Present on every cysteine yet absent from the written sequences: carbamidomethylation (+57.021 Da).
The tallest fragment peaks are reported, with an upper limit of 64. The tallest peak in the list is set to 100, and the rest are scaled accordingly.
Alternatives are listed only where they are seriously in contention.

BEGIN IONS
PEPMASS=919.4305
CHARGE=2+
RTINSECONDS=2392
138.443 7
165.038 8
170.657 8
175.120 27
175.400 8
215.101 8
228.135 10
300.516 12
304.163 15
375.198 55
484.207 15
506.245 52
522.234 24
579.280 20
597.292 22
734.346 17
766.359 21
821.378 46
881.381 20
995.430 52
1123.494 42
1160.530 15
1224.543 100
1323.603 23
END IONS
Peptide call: INGTEVTQNDMIM(+15.99)AER [about even]; or INGTEVTQNDM(+15.99)IMAER [less likely]
Taxon: Homo sapiens
Fragment annotation under the best match:
175.120,y1
228.135,b2
304.163,y2
375.198,y3
522.234,y4
597.292,b6-NH3
766.359,y6
881.381,y7
995.430,y8
1123.494,y9
1224.543,y10
1323.603,y11

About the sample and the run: Biological source: Homo sapiens. Protease for the digest: trypsin. The method of fragmentation was HCD.